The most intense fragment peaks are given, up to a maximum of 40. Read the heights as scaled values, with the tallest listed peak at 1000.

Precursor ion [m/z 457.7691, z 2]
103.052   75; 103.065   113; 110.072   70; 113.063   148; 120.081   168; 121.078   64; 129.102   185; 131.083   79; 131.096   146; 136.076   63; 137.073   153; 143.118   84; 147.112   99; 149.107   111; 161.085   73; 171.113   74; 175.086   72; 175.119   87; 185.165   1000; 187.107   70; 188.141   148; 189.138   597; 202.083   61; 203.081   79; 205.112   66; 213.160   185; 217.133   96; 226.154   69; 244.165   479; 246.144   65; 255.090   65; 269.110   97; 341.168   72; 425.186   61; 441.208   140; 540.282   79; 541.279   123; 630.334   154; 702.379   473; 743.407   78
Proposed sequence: LVGSGSAVPK
Certainty: very likely
Close rivals: n/a
Modified residues: none | Molecular formula: C40H71N11O13 | Measured neutral mass: 913.524 Da | Order taken from the database: L1-V2, G3-V8
Labelled peaks: 147.11 is y1+ | 244.17 is y2+ | 702.38 is y8+ | 213.16 is b2+ | 129.10 is y1-H2O+ | 226.15 is y2-H2O+ | 185.17 is a2+ | 202.08 is int. GSG

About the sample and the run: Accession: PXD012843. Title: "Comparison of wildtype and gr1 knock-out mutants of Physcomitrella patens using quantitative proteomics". Material from Physcomitrium patens was analysed. The sample: material: protonema; treatment: high light; time: 1 h; mixed genotypes: wild type background (plastid roGFP2 sensor line) and gr1 knockout. Digestion of the proteins employed trypsin. Acquisition details: instrument Q Exactive, fragmentation HCD.